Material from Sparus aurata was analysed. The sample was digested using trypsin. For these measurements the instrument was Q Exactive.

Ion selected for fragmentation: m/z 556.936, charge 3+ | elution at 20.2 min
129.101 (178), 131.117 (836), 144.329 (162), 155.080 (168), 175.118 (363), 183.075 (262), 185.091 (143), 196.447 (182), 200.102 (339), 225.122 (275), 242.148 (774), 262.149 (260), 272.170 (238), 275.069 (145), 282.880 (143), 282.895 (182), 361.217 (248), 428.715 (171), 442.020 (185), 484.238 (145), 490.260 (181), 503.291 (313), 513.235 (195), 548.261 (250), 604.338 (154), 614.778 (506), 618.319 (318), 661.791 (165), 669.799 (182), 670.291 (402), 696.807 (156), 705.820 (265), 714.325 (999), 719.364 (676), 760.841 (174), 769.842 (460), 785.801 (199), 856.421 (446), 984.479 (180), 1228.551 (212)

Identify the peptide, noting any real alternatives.
LQAQDEQHTQEVSR
Certainty: 0.99

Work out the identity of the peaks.
714.325 = y12^2 | 242.148 = b2 | 719.364 = y6 | 614.778 = y10^2 | 769.842 = y13-NH3^2 | 856.421 = y7 | 670.291 = y11-NH3^2 | 175.118 = y1 | 200.102 = int(QA) | 618.319 = y5 | 225.122 = b2-NH3 | 262.149 = y2 | 548.261 = y9-H2O^2 | 361.217 = y3 | 1228.551 = y10 | 669.799 = y11-H2O^2 | 490.260 = y4 | 984.479 = y8 | 428.715 = y7^2